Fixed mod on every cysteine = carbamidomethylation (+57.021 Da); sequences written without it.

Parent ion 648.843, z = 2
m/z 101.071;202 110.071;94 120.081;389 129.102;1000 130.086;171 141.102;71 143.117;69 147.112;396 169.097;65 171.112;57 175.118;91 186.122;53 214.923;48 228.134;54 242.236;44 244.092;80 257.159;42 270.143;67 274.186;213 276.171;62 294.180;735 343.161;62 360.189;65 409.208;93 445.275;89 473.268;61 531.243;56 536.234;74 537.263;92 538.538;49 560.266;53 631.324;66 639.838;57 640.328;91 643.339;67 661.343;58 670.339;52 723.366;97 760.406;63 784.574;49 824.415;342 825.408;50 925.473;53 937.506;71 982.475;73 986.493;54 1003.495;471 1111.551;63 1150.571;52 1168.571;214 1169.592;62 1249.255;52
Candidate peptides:
  KGSSITSVQDFK (prob. 99%)
Mods: none
Formula: C56H93N15O20
Calculated mass: 1295.6721 Da
Share of listed intensity explained: 78%
Cleavages seen: 10 of 11
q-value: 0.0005
Species: Riptortus pedestris
Fragment ions:
101.071,immonium Q
120.081,immonium F
129.102,y1-18
130.086,y1-17
147.112,y1
169.097,b2-17
186.122,b2
228.134,int VQ
244.092,int QD
276.171,y2-18
294.180,y2
343.161,b4-17
360.189,b4
409.208,y3
445.275,a5
473.268,b5
537.263,y4
639.838,p-18^2
640.328,p-17^2
643.339,b7-18
661.343,b7
723.366,y6
760.406,b8
824.415,y7
937.506,y8
986.493,b10-17
1003.495,b10
1111.551,y10
1150.571,b11
1168.571,y11

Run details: Proteolysis: trypsin. MS/MS acquired on Q Exactive.